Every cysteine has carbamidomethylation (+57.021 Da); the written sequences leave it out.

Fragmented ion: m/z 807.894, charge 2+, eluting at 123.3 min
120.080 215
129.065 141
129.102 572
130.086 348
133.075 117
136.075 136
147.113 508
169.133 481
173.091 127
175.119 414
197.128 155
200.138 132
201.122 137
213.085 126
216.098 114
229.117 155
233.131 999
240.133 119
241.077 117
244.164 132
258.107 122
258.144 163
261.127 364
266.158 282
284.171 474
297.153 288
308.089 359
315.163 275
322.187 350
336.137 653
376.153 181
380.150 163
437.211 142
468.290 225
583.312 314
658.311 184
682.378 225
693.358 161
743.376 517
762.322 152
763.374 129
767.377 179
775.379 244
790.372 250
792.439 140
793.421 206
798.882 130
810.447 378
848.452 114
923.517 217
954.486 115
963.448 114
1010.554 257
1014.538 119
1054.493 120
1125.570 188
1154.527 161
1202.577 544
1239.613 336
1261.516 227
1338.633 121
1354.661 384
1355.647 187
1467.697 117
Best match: M(ox)LDNDSIQVDAIHK (very strong)
Formula: C67H111N19O25S
Intensity explained: 48%
Backbone bonds with an ion: 11 of 13
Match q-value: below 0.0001
Source protein: CCR4-NOT transcription complex subunit 3 (cnot3a, F1Q4L8)
Position in protein: 189-202
Species: Danio rerio
Neutral mass: 1613.773 Da
Order not fixed by the main ion series: M1-L2, A11-I12
Assignments: y1+ 147.11 | y2+ 284.17 | y4+ 468.29 | y5+ 583.31 | y6+ 682.38 | y7+ 810.45 | y8+ 923.52 | y9+ 1010.55 | y10+ 1125.57 | y11+ 1239.61 | y12+ 1354.66 | b2+ 261.13 | b3+ 376.15 | y1-H2O+ 129.10 | y1-NH3+ 130.09 | y2-H2O+ 266.16 | y7-H2O+ 792.44 | y7-NH3+ 793.42 | b2-CH4SO+ 197.13 | b11-CH4SO+ 1154.53 | a2+ 233.13 | prec-H2O++ 798.88 | int. AIH 322.19 | int. DAIH 437.21

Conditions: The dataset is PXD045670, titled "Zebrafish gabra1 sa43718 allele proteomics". Sample origin: Danio rerio. Conditions of this sample: material: whole brain homogenate. The protease used was trypsin. The mass spectrometer used for acquisition was Q Exactive.